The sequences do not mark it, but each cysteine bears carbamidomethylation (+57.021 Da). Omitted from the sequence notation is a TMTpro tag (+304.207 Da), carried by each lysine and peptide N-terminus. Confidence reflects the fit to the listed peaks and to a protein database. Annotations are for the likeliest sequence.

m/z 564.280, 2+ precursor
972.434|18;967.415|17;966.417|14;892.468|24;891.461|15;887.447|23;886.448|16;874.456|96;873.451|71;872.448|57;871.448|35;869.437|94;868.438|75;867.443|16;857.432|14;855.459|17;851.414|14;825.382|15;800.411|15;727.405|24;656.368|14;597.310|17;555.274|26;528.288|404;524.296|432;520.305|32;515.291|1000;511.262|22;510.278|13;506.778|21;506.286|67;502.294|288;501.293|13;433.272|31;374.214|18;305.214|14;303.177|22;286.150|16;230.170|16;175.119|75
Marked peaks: y1 +R 175.119 | y2 +Q 303.177 | y3 +A 374.214 | y5 +PG 528.288 | b1 +Q 433.272 | b5 825.382 | y2-NH3 286.150 | y5-NH3 511.262 | y6-H3PO4 597.310 | b2-H3PO4 502.294 | b4-H3PO4 656.368 | b5-H3PO4 727.405 | b6-H3PO4 855.459 | precursor-H3PO4^2+ 515.291 | precursor-H2O^2+ 555.274 | whole tag 305.214
Likeliest peptide: QS[Phospho]PGAQR
Conf.: 0.99
Modified residues: phosphorylation on S2; Calculated monoisotopic mass: 1126.5457 Da; Share of listed intensity explained: 62%; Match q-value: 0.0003; Measured neutral mass: 1126.545 Da; Order not fixed by the main ion series: P3-G4

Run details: Biological source: Homo sapiens. Recorded for this sample: run type: fraction series; extract: Fe-NTA phosphopeptide enrichment; fraction: 7. For digestion, trypsin was used. The peptide ions were fragmented by HCD; the mass spectrometer was Orbitrap Ascend.